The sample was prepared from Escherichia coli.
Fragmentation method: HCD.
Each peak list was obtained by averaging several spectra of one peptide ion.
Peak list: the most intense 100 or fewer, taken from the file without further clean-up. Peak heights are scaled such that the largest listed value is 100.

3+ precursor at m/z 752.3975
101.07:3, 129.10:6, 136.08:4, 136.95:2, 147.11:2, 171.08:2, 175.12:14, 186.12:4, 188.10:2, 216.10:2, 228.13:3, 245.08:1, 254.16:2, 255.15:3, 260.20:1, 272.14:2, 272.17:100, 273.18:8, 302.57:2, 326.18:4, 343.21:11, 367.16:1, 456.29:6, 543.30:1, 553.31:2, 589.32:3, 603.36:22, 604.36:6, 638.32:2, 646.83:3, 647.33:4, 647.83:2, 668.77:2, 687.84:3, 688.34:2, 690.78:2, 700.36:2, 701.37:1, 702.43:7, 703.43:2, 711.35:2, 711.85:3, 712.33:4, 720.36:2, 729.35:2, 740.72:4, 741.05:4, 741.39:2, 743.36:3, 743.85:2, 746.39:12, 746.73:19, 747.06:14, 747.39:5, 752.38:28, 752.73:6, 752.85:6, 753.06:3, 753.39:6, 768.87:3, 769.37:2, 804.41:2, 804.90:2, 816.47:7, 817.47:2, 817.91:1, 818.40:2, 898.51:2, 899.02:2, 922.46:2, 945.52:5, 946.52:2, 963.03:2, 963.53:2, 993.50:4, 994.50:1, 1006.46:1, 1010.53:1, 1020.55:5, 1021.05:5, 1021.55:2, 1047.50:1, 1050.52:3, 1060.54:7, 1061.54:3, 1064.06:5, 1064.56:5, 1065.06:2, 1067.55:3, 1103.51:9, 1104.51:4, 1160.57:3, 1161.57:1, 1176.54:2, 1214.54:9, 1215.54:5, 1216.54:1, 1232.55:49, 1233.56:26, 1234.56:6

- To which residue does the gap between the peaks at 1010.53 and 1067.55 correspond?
  Peak-to-peak difference 57.02; matches glycine (G), residue mass 57.02.

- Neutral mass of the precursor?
  Result 2254.171 Da; calc: (m/z − 1.00728) × 3.

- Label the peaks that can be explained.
  175.12 y1, 343.21 y3, 456.29 y4, 603.36 y5, 702.43 y6, 816.47 y7, 945.52 y8, 1060.54 y9, 898.51 y16^2, 963.03 y17^2, 1020.55 y18^2, 1064.06 y19^2, 216.10 b2, 729.35 b6, 1010.53 b9, 1067.55 b10, 720.36 b13^2, 326.18 y3-NH3, 712.33 b6-NH3, 922.46 b8-NH3, 993.50 b9-NH3, 1050.52 b10-NH3, 589.32 b11-H2O^2, 646.83 b12-H2O^2, 647.33 b12-NH3^2, 711.85 b13-NH3^2, 768.87 b14-NH3^2, 817.91 b15-H2O^2, 818.40 b15-NH3^2, 101.07 a1, 188.10 a2, 701.37 a6, 746.39 prec-H2O^3, 746.73 prec-NH3^3, 186.12 int(GK), 245.08 int(DE), 254.16 int(RP), 604.36 y5 13C, 647.83 b12-NH3^2 13C, 703.43 y6 13C, 747.06 prec-NH3^3 13C, 747.39 prec-NH3^3 13C2, 769.37 b14-NH3^2 13C, 817.47 y7 13C, 899.02 y16^2 13C, 946.52 y8 13C, 963.53 y17^2 13C, 994.50 b9-NH3 13C, 1021.05 y18^2 13C, 1021.55 y18^2 13C2, 1061.54 y9 13C, 1064.56 y19^2 13C, 1065.06 y19^2 13C2

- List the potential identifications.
  QSDELRPLAGKDENVFIPAR, fairly confident

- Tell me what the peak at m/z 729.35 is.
  Peak m/z 729.35 -> b6: the first 6 residues (QSDELR), charge 1+.

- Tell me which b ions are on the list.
  b2, b6, b9, b10 and b13.